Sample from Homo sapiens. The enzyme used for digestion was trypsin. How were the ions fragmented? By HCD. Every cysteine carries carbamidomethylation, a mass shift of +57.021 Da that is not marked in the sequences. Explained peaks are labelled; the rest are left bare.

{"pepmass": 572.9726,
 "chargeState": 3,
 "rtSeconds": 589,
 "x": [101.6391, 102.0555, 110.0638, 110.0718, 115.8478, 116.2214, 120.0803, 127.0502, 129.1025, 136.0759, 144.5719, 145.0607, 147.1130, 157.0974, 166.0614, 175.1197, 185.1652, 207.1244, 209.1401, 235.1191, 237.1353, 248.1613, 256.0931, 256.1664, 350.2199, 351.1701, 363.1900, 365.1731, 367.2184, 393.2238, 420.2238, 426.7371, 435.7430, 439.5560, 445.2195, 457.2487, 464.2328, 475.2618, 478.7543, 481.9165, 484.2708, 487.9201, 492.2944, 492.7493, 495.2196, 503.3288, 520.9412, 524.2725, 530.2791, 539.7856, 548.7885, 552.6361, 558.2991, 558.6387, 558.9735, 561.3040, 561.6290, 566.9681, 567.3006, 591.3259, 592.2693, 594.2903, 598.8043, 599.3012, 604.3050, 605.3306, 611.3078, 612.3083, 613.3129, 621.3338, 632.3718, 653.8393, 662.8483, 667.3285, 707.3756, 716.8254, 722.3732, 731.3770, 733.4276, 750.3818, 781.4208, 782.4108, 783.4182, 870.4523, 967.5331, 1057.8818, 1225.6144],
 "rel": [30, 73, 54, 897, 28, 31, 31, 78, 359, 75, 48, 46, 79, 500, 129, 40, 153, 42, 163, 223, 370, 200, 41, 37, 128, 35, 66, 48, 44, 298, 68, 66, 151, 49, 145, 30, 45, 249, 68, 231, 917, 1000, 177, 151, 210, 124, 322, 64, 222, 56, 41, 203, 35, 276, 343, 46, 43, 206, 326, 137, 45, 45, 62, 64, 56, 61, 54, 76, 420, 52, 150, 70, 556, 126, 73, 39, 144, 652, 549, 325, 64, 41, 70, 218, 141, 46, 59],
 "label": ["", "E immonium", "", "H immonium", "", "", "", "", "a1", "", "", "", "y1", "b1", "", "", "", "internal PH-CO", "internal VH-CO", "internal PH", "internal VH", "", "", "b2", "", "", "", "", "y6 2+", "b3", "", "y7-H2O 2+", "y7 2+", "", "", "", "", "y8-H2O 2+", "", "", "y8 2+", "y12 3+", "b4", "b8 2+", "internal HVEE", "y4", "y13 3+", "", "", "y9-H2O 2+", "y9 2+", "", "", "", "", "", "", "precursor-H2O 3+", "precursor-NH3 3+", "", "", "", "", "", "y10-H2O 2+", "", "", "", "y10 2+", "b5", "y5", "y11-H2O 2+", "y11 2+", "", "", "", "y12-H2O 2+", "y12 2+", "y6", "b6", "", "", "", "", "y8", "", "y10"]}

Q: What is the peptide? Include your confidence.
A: (carb)-LVHVEEPHTETVRK (prob. 0.99)